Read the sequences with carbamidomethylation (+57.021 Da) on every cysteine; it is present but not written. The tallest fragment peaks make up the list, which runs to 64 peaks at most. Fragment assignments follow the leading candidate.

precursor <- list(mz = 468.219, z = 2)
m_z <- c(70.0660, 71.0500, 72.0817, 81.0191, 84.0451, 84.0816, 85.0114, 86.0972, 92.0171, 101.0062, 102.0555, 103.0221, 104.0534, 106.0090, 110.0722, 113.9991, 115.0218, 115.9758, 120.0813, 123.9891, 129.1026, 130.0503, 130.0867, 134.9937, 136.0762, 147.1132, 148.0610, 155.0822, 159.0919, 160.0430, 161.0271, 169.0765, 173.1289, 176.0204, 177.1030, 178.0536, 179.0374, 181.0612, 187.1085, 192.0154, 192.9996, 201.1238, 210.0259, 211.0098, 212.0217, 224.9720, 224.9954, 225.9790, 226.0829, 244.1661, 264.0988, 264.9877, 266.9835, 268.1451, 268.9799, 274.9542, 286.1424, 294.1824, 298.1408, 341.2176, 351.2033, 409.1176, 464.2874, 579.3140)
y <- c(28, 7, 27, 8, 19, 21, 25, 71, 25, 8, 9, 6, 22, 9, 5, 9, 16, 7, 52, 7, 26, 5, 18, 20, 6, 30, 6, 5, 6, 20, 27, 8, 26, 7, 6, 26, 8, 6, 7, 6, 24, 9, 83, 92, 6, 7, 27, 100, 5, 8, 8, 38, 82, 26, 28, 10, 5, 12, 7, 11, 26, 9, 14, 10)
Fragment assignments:
84.0451	a1
84.0816	immonium K-NH3
86.0972	immonium L/I
104.0534	immonium M
120.0813	immonium F
129.1026	y1-H2O
130.0867	y1-NH3
147.1132	y1
226.0829	b2
286.1424	DLG internal
294.1824	y2
351.2033	y3
464.2874	y4
579.3140	y5
Leading candidate: [Gln->pyro-Glu]-QNMDLGFK
Est. probability: 99%
Mods: cyclisation to pyroglutamate on the N-terminus; Formula: C41H62N10O13S; Calculated monoisotopic mass: 934.4219 Da; Explained intensity: 26%; Cleavages seen: 6 of 7; Precursor neutral mass: 934.423 Da; Stretches of unproven order: Q1-N2

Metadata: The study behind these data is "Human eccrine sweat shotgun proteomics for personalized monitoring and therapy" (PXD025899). The sample under study is from Homo sapiens. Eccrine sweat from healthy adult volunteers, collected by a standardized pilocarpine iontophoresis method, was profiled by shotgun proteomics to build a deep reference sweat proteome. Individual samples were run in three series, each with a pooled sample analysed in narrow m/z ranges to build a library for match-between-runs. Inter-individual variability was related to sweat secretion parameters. Sample details: material: eccrine sweat; clinical group: healthy. Protease used: trypsin. For these measurements the instrument was Q Exactive Plus. Note that fragments of known charge are reported as if singly charged.